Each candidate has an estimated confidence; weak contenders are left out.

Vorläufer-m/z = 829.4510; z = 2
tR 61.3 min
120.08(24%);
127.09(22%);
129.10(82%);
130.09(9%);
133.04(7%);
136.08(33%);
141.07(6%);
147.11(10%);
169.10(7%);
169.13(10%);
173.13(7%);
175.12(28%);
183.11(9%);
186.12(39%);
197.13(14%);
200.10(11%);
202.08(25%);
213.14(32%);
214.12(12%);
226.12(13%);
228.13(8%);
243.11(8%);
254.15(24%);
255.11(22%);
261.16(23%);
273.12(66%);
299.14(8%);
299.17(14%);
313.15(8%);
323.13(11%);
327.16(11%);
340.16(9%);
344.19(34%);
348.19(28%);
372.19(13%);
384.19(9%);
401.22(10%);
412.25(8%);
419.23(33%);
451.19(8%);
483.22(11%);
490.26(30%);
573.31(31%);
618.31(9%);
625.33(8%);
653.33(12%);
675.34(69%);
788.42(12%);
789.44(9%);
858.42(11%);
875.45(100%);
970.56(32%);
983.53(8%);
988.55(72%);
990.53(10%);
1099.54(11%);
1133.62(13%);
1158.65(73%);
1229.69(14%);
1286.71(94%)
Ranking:
  ASNVGAGLISLGQAASNK (99%)
Modifications: none | Calculated monoisotopic mass: 1656.8795 Da | Explained intensity: 69% | Backbone bonds with an ion: 14 of 17 | Protein: long-chain-fatty-acid--CoA ligase (DPMN_041282, A0A9D4CYI0) | Observed mass: 1656.887 Da
What each peak is:
* 129.10 = y1-H2O
* 130.09 = y1-NH3
* 141.07 = b2-H2O
* 147.11 = y1
* 186.12 = int NV-CO
* 200.10 = int QA
* 202.08 = int SN
* 214.12 = int NV
* 228.13 = int VGA
* 255.11 = b3-H2O
* 261.16 = y2
* 273.12 = b3
* 299.17 = int LGQ
* 344.19 = a4
* 348.19 = y3
* 372.19 = b4
* 401.22 = y4-H2O
* 419.23 = y4
* 483.22 = b6-NH3
* 490.26 = y5
* 618.31 = y6
* 653.33 = b8-NH3
* 675.34 = y7
* 788.42 = y8
* 858.42 = y9-NH3
* 875.45 = y9
* 983.53 = b11
* 988.55 = y10
* 1158.65 = y12
* 1229.69 = y13
* 1286.71 = y14

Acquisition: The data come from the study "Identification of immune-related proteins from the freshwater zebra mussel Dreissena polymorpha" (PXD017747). The sample was prepared from Dreissena polymorpha. Peptides were produced with trypsin as the protease. Spectra from Q Exactive HF.